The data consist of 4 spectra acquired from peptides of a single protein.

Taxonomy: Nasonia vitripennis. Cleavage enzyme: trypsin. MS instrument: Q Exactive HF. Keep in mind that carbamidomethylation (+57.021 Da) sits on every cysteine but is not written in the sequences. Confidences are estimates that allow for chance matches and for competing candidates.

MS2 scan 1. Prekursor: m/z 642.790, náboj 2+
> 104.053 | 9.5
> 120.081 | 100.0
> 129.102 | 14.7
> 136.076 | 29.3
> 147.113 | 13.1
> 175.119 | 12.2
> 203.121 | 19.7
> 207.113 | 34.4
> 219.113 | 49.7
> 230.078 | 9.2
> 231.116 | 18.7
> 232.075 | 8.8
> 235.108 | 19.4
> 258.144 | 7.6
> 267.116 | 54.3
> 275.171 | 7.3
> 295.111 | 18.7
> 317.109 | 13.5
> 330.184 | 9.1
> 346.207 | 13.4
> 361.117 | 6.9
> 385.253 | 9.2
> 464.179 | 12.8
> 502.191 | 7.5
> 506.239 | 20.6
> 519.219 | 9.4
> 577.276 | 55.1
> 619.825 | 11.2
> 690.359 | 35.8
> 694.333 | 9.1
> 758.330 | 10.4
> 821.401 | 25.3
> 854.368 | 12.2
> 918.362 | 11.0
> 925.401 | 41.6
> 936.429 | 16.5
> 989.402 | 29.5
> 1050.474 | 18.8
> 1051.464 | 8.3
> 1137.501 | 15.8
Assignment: FSNDMIACAQK
P(correct): 0.99
Matched peaks:
mz,ion
104.053,imm M
120.081,imm F
129.102,y1-H2O
147.113,y1
207.113,a2
230.078,internal-ND
232.075,internal-AC
235.108,b2
258.144,y2-NH3
275.171,y2
317.109,internal-SND
346.207,y3
361.117,internal-NDM
464.179,b4
506.239,y4
577.276,y5
690.359,y6
821.401,y7
936.429,y8
1050.474,y9
1137.501,y10

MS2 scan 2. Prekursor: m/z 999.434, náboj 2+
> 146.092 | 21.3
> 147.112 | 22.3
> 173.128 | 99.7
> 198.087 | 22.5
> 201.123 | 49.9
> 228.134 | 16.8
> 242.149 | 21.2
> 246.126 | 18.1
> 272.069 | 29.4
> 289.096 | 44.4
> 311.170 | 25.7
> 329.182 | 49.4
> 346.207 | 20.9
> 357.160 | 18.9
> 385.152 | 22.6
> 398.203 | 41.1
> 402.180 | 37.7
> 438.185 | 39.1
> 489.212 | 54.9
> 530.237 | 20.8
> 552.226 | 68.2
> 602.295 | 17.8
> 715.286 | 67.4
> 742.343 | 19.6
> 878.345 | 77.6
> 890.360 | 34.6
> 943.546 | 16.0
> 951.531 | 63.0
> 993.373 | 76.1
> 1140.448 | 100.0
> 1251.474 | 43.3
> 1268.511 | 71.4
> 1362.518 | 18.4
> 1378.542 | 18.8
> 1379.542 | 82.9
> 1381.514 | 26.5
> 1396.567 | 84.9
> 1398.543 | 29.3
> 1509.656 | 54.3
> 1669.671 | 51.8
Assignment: TVQCIQQFDYYNCMK
P(correct): 0.99
Matched peaks:
mz,ion
147.112,y1
173.128,a2
201.123,b2
228.134,internal-VQ
242.149,internal-IQ
289.096,internal-QC
311.170,b3-H2O
329.182,b3
402.180,internal-QCI
438.185,y3
489.212,b4
530.237,internal-QCIQ
552.226,y4
602.295,b5
715.286,y5
878.345,y6
890.360,y13-H2O 2+
993.373,y7
1140.448,y8
1251.474,y9-NH3
1268.511,y9
1378.542,y10-H2O
1379.542,y10-NH3
1396.567,y10
1509.656,y11
1669.671,y12

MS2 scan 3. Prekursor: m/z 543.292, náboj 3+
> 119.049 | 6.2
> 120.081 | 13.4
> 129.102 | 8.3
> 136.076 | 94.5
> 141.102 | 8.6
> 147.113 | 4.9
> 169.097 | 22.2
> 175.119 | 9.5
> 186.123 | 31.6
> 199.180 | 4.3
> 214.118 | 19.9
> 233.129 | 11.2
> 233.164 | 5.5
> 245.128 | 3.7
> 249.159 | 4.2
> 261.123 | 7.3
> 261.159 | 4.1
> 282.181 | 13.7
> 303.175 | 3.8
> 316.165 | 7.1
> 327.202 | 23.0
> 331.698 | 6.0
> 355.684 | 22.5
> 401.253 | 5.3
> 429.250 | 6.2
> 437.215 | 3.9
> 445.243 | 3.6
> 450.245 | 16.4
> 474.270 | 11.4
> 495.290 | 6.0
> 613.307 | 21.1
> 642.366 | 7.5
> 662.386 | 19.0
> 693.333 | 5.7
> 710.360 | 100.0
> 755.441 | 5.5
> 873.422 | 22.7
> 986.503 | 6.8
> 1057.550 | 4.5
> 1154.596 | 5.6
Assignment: NVIFPAIYPYFQR
P(correct): 0.99
Matched peaks:
mz,ion
120.081,imm F
136.076,imm Y
141.102,internal-PA-CO
169.097,internal-PA
175.119,y1
186.123,a2
214.118,b2
233.129,internal-YP-CO
233.164,internal-IF-CO
245.128,internal-FP
261.123,internal-YP
261.159,internal-IF
282.181,internal-PAI
303.175,y2
316.165,internal-FPA
327.202,b3
355.684,y5 2+
429.250,internal-IFPA
437.215,y6 2+
445.243,internal-PAIY
450.245,y3
474.270,b4
613.307,y4
642.366,b6
693.333,y5-NH3
710.360,y5
755.441,b7
873.422,y6
986.503,y7
1057.550,y8
1154.596,y9

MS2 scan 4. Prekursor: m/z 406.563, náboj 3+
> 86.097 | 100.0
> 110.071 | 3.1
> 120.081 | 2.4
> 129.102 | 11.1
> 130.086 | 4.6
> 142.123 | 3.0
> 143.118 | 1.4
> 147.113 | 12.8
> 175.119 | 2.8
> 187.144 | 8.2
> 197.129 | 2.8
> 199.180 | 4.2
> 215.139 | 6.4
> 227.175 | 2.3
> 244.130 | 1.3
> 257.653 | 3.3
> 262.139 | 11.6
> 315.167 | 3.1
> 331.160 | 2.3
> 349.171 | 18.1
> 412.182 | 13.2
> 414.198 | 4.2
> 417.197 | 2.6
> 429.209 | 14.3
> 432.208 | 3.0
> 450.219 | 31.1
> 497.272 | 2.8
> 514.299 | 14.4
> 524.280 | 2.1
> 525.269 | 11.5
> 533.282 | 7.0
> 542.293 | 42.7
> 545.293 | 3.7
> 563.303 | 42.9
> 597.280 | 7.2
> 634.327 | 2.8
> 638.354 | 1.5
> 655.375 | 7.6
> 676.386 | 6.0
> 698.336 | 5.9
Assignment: KGENIIITSDK
P(correct): 0.99
Matched peaks:
mz,ion
86.097,imm L/I
129.102,y1-H2O
130.086,y1-NH3
147.113,y1
187.144,internal-IT-CO
197.129,internal-IT-H2O
199.180,internal-II-CO
215.139,internal-IT
227.175,internal-II
244.130,y2-H2O
262.139,y2
315.167,b3
331.160,y3-H2O
349.171,y3
412.182,b4-NH3
414.198,internal-GENI
417.197,internal-ITSD
429.209,b4
432.208,y4-H2O
450.219,y4
514.299,a5
524.280,b5-H2O
525.269,b5-NH3
542.293,b5
545.293,y10 2+
563.303,y5
638.354,b6-NH3
655.375,b6
676.386,y6

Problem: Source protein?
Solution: Uncharacterized protein (A0A7M7Q3P4).